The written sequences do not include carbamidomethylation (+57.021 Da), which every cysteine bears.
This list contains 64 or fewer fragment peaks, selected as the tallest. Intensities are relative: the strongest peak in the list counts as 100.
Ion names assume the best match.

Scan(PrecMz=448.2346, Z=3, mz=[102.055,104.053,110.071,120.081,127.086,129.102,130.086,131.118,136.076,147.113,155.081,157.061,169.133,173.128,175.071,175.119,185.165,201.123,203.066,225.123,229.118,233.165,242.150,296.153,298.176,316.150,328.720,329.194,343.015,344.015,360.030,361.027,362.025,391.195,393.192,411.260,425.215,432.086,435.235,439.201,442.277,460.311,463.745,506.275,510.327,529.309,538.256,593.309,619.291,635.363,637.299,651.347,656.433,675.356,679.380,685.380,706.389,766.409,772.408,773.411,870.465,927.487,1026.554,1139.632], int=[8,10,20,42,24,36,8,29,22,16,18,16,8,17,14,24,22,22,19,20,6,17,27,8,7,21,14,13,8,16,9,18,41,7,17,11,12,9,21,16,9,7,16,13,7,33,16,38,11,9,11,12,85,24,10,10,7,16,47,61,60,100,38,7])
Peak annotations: {"104.053": "immonium M", "136.076": "immonium Y", "175.119": "y1", "329.194": "y3-CH4SO", "393.192": "y3", "439.201": "b3", "442.277": "y4-CH4SO", "506.275": "y4", "529.309": "y5-CH4SO", "593.309": "y5", "619.291": "b5-H2O", "637.299": "b5", "706.389": "y6"}
Matches:
#1 M[+15.9949]KYPTLSIM[+15.9949]AR | very likely
PTMs: oxidation on M1 and oxidation on M9
Chemical formula: C58H99N15O17S2
Calculated monoisotopic mass: 1341.6785 Da
Precursor error: +2.6 ppm
Matched intensity: 17%
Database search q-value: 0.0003

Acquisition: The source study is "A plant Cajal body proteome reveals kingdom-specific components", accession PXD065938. The sample was taken from Nicotiana benthamiana. Conditions of this sample: material: leaf nuclear fractions and isolated Cajal bodies; extract: fluorescence-activated sorted nuclei and particles, crosslink reversed; method: label-free, Orbitrap Exploris 480, top20 HCD; pooled peak list. Enzymatic digestion was performed using trypsin. Note that fragments of known charge are reported as if singly charged.